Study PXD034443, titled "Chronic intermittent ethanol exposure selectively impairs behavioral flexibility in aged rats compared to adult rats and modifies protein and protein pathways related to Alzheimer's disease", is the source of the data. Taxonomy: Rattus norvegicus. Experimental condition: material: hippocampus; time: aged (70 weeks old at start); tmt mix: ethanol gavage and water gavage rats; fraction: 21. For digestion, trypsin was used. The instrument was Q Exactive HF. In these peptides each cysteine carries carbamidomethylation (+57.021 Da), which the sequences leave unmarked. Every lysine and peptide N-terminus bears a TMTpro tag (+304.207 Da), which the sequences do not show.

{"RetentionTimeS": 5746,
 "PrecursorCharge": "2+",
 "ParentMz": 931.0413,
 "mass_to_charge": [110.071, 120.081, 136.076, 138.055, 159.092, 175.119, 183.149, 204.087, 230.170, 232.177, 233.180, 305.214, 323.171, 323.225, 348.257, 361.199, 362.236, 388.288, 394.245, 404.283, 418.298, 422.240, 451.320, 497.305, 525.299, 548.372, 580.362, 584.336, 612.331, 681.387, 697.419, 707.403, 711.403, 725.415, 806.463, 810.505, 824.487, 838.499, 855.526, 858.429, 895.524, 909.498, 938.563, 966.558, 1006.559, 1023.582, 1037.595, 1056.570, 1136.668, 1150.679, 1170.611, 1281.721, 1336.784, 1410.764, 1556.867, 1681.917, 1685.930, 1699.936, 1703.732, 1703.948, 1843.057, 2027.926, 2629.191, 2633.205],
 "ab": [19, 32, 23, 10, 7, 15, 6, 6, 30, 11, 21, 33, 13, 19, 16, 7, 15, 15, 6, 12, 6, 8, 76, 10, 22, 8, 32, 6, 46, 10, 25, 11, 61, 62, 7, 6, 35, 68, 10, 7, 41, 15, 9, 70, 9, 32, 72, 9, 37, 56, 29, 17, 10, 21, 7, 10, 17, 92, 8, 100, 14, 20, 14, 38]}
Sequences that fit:
1. GYSILQAIMEK - 0.99
PTMs: only the fixed ones
Molecular formula: C72[13C]14H143N15[15N]4O23S
Calculated monoisotopic mass: 1860.0676 Da
Precursor error: +0.2 ppm
Source protein: Glutamate receptor 4 (Gria4, P19493)
Position in protein: 163-173
Taxon: Rattus norvegicus
Measured neutral mass: 1860.068 Da
Order taken from the database: none
Matched peaks:
451.320,y1
580.362,y2
711.403,y3
824.487,y4
895.524,y5
1023.582,y6
1136.668,y7
1336.784,y9
362.236,b1
525.299,b2
612.331,b3
725.415,b4
838.499,b5
966.558,b6
1037.595,b7
1150.679,b8
1281.721,b9
1410.764,b10
1006.559,y6-17
707.403,b4-18
497.305,a2
584.336,a3
697.419,a4
810.505,a5
938.563,a6
136.076,Y immonium
305.214,tag ion